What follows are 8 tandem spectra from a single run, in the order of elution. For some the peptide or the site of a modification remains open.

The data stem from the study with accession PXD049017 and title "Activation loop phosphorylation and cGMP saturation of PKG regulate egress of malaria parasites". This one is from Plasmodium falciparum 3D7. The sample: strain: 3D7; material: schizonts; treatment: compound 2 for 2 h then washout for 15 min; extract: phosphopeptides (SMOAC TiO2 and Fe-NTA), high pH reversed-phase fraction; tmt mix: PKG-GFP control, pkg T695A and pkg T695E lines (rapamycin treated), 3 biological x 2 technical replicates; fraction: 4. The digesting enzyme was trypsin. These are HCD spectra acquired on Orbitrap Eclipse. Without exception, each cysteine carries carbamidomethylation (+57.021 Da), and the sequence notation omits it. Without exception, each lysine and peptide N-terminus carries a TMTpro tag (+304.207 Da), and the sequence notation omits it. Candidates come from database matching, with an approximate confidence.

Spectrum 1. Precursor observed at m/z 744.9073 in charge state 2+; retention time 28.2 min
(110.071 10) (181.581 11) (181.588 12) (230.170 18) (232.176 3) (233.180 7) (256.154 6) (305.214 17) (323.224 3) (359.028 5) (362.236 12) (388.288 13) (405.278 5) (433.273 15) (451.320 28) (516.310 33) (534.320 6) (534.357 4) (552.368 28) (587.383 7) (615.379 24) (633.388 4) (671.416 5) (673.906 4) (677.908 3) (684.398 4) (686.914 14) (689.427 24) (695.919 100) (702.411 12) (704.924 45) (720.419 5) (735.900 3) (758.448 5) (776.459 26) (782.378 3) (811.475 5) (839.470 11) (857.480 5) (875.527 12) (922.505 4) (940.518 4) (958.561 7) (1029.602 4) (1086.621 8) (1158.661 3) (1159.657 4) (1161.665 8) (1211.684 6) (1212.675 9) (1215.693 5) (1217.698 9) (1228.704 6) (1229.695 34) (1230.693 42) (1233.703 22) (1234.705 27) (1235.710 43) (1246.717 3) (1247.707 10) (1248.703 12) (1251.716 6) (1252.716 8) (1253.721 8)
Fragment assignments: {"451.320": "y1 +K", "552.368": "y2 +T", "689.427": "y3 +H", "776.459": "y4 +S", "875.527": "y5 +V", "362.236": "b1 +G", "433.273": "b2 +A", "534.357": "y2-H2O", "671.416": "y3-H2O", "758.448": "y4-H2O", "958.561": "y6-H3PO4", "1029.602": "y7-H3PO4", "516.310": "b3-H3PO4", "615.379": "b4-H3PO4", "702.411": "b5-H3PO4", "782.378": "b5-H2O", "839.470": "b6-H3PO4", "940.518": "b7-H3PO4", "405.278": "a2", "695.919": "prec-H3PO4²⁺", "735.900": "prec-H2O²⁺", "110.071": "imm H", "305.214": "intact tag"}
Proposed sequence: GAT(ph)VSHTK
Confidence: probable, 90%
Other possibilities: GATVS(ph)HTK (outside chance, 10%)
The fragments leave the site open.

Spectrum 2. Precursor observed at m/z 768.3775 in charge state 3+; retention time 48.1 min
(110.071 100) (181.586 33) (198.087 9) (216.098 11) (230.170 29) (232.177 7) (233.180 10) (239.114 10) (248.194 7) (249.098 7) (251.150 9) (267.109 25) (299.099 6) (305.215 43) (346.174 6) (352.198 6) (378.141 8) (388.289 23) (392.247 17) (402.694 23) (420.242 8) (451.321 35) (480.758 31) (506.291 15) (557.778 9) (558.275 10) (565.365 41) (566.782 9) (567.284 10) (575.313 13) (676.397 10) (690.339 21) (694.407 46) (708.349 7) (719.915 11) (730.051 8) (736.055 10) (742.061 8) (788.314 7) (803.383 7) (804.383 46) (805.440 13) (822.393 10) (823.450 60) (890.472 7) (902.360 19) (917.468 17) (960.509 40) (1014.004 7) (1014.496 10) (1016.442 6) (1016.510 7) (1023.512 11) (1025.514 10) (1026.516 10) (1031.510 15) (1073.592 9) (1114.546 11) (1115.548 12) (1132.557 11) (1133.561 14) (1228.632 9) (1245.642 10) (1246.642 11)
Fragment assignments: {"451.321": "y1 +K", "565.365": "y2 +N", "694.407": "y3 +E", "823.450": "y4 +E", "960.509": "y5 +H", "480.758": "y5²⁺", "1073.592": "y6 +L", "392.247": "b1 +S", "506.291": "b2 +N", "788.314": "b4 +S(ph)D", "902.360": "b5 +N", "676.397": "y3-H2O", "805.440": "y4-H2O", "575.313": "b3-H3PO4", "690.339": "b4-H3PO4", "804.383": "b5-H3PO4", "917.468": "b6-H3PO4", "1031.510": "b7-H3PO4", "1132.557": "b8-H3PO4", "1245.642": "b9-H3PO4", "198.087": "internal NT-H2O", "216.098": "internal NT", "239.114": "internal HE-CO", "249.098": "internal HE-H2O", "251.150": "internal LH", "267.109": "internal HE", "352.198": "internal TLH", "110.071": "imm H", "305.215": "intact tag", "1133.561": "b8-H3PO4 iso1", "1246.642": "b9-H3PO4 iso1"}
Proposed sequence: SNS(ph)DNLNTLHEENK
Confidence: secure, 99%

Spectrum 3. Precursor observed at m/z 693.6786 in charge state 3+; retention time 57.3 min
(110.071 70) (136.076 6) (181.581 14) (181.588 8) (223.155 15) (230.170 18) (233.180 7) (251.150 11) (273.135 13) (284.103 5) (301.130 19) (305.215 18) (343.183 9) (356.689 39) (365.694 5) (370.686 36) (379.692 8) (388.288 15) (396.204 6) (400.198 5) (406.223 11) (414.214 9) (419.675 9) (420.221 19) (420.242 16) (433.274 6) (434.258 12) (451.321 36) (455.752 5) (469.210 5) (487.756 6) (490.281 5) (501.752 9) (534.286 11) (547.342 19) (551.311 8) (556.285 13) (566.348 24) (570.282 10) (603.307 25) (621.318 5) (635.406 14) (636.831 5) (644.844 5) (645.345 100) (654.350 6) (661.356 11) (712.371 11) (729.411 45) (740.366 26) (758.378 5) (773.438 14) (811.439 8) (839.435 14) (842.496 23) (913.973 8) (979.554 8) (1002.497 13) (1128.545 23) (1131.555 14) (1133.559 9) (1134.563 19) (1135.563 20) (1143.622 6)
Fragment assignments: {"451.321": "y1 +K", "566.348": "y2 +D", "729.411": "y3 +Y", "842.496": "y4 +L", "979.554": "y5 +H", "490.281": "y5²⁺", "420.242": "b1 +D", "534.286": "b2 +N", "419.675": "b4²⁺ +S(ph)H", "469.210": "b5²⁺ +V", "603.307": "b3-H3PO4", "740.366": "b4-H3PO4", "370.686": "b4-H3PO4²⁺", "839.435": "b5-H3PO4", "420.221": "b5-H3PO4²⁺", "1002.497": "b6-H3PO4", "501.752": "b6-H3PO4²⁺", "570.282": "b7-H3PO4²⁺", "223.155": "internal HL-CO", "251.150": "internal HL", "273.135": "internal YH-CO", "301.130": "internal YH", "400.198": "internal HVY", "414.214": "internal YHL", "110.071": "imm H", "136.076": "imm Y", "305.215": "intact tag"}
Proposed sequence: DNS(ph)HVYHLYDK
Confidence: secure, 99%

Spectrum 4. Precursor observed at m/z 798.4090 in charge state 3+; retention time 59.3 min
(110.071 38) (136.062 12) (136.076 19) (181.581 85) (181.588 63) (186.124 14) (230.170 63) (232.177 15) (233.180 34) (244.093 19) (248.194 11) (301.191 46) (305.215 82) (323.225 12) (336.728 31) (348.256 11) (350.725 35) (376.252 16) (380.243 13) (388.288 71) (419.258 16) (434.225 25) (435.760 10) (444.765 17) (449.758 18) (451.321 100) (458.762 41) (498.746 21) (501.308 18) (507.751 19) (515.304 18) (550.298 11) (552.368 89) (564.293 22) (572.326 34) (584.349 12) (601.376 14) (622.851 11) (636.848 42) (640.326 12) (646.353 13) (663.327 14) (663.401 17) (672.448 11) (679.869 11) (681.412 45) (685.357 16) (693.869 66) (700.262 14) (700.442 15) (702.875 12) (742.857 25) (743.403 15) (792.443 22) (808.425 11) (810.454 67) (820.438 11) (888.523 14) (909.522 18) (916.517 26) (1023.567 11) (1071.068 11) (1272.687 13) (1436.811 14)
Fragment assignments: {"451.321": "y1 +K", "552.368": "y2 +T", "681.412": "y3 +E", "810.454": "y4 +E", "909.522": "y5 +V", "1023.567": "y6 +N", "507.751": "b6²⁺", "564.293": "b7²⁺ +I", "742.857": "b10²⁺ +NEN", "663.401": "y3-H2O", "792.443": "y4-H2O", "601.376": "b3-H3PO4", "301.191": "b3-H3PO4²⁺", "700.442": "b4-H3PO4", "350.725": "b4-H3PO4²⁺", "434.225": "b5-H2O²⁺", "916.517": "b6-H3PO4", "458.762": "b6-H3PO4²⁺", "498.746": "b6-H2O²⁺", "515.304": "b7-H3PO4²⁺", "572.326": "b8-H3PO4²⁺", "1272.687": "b9-H3PO4", "636.848": "b9-H3PO4²⁺", "693.869": "b10-H3PO4²⁺", "743.403": "b11-H3PO4²⁺", "244.093": "internal NE", "305.215": "intact tag"}
Proposed sequence: RAS(ph)VSEINENVEETK
Confidence: secure, 99%

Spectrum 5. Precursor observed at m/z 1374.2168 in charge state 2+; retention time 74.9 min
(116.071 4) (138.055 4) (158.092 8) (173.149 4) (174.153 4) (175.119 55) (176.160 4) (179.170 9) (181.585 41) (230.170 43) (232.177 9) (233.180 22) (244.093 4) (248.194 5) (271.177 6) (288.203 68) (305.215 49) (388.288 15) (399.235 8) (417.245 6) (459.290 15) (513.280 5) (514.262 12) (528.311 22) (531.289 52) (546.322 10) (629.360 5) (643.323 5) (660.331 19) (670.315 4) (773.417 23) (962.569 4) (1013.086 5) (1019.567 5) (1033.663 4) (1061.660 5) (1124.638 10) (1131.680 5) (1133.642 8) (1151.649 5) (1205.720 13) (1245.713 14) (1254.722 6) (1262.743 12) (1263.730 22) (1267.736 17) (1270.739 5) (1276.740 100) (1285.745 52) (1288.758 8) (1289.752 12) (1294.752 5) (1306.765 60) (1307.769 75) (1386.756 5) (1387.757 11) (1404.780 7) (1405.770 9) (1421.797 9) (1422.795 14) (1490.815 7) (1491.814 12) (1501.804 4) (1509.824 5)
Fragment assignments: {"175.119": "y1 +R", "288.203": "y2 +I", "417.245": "y3 +E", "531.289": "y4 +N", "660.331": "y5 +E", "773.417": "y6 +L", "1205.720": "y7 +K", "1306.765": "y8 +T", "1421.797": "y9 +D", "459.290": "b2 +PG", "546.322": "b3 +S", "158.092": "y1-NH3", "271.177": "y2-NH3", "399.235": "y3-H2O", "513.280": "y4-H2O", "514.262": "y4-NH3", "1288.758": "y8-H2O", "1490.815": "y10-H3PO4", "528.311": "b3-H2O", "629.360": "b4-H3PO4", "1061.660": "b5-H3PO4", "244.093": "internal EN", "305.215": "intact tag", "1289.752": "y8-H2O iso1", "1307.769": "y8 iso1", "1422.795": "y9 iso1", "1491.814": "y10-H3PO4 iso1"}
Proposed sequence: PGST(ph)KS(ph)DTKLENEIR
Confidence: uncertain, 60%
Other possibilities: PGS(ph)TKS(ph)DTKLENEIR (outside chance, 30%)
The fragments leave the site open.

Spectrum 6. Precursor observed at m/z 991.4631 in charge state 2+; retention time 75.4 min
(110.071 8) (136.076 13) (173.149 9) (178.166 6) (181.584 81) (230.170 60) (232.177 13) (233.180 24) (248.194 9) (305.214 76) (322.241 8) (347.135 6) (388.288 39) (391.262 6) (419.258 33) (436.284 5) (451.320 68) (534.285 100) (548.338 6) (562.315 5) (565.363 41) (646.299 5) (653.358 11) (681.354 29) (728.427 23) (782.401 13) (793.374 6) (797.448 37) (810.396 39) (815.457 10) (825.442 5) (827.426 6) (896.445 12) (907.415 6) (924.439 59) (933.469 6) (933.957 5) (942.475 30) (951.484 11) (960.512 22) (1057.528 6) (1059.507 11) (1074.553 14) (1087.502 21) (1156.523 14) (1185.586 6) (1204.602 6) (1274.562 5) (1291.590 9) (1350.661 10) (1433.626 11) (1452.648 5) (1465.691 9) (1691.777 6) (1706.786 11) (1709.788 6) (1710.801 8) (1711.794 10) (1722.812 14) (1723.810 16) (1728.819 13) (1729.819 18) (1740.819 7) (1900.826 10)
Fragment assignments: {"451.320": "y1 +K", "565.363": "y2 +N", "728.427": "y3 +Y", "419.258": "b1 +N", "534.285": "b2 +D", "681.354": "b3 +F", "810.396": "b4 +E", "924.439": "b5 +N", "1087.502": "b6 +Y", "548.338": "y2-NH3", "797.448": "y4-H3PO4", "960.512": "y5-H3PO4", "1074.553": "y6-H3PO4", "1350.661": "y8-H3PO4", "1465.691": "y9-H3PO4", "793.374": "b4-NH3", "907.415": "b5-NH3", "1156.523": "b7-H3PO4", "1433.626": "b9-H3PO4", "391.262": "a1", "653.358": "a3", "782.401": "a4", "896.445": "a5", "1059.507": "a6", "942.475": "prec-H3PO4²⁺", "136.076": "imm Y", "305.214": "intact tag"}
Proposed sequence: NDFENYS(ph)YNK
Confidence: secure, 99%

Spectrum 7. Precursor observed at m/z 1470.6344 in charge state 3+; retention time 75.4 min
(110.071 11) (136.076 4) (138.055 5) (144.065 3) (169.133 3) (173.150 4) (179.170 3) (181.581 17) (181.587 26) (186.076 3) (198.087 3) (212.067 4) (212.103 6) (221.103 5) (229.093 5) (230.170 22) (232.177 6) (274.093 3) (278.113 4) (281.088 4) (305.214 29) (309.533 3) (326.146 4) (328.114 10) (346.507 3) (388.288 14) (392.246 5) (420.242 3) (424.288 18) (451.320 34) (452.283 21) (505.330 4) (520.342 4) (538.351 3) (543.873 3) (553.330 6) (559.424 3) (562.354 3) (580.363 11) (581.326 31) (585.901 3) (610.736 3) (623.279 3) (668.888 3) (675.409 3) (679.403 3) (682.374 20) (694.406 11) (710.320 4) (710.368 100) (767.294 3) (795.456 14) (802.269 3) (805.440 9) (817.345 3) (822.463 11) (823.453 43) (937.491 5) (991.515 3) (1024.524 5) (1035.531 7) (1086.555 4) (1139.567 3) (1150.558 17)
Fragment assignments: {"451.320": "y1 +K", "580.363": "y2 +E", "694.406": "y3 +N", "822.463": "y4 +Q", "937.491": "y5 +D", "1024.524": "y6 +S", "452.283": "b1 +F", "581.326": "b2 +E", "710.368": "b3 +E", "823.453": "b4 +I", "1035.531": "b6 +PD", "1150.558": "b7 +D", "562.354": "y2-H2O", "805.440": "b4-H2O", "424.288": "a1", "553.330": "a2", "682.374": "a3", "795.456": "a4", "212.103": "internal PN", "229.093": "internal NN", "281.088": "internal S(ph)L", "326.146": "internal PNN", "328.114": "internal PDD", "110.071": "imm H", "305.214": "intact tag"}
Proposed sequence: FEEIPDDPNNS(ph)LDNTENSEHM(ox)NTNNNSDQNEK
Confidence: outside chance, 25%
Other possibilities: FEEIPDDPNNSLDNTENS(ph)EHM(ox)NTNNNSDQNEK (outside chance, 25%); FEEIPDDPNNSLDNTENSEHM(ox)NT(ph)NNNSDQNEK (outside chance, 20%); FEEIPDDPNNSLDNT(ph)ENSEHM(ox)NTNNNSDQNEK (outside chance, 10%); none of these (outside chance, 20%)
The fragments leave the site open.

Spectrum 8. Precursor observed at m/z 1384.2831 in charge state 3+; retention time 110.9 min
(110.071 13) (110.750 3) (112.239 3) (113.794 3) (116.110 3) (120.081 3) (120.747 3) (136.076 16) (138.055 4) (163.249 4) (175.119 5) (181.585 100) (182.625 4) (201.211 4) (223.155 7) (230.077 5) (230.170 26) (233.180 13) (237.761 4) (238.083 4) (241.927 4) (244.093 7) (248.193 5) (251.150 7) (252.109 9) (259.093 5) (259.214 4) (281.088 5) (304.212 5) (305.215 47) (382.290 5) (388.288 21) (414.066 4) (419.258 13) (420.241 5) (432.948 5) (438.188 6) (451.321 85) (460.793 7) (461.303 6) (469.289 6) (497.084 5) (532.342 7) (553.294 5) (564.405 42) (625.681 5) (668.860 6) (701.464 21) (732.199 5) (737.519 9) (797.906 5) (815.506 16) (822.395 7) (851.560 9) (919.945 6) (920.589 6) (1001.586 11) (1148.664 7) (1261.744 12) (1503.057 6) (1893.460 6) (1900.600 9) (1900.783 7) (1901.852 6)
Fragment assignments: {"451.321": "y1 +K", "564.405": "y2 +L", "701.464": "y3 +H", "815.506": "y4 +N", "1001.586": "y5 +W", "1148.664": "y6 +F", "1261.744": "y7 +I", "737.519": "b1 +K", "851.560": "b2 +N", "920.589": "b3-H3PO4", "460.793": "b3-H3PO4²⁺", "438.188": "internal WNH", "110.071": "imm H", "120.081": "imm F", "305.215": "intact tag"}
Proposed sequence: KNS(ph)GNEDEENEGQS(ph)DDEEDIFWNHLK
Confidence: probable, 90%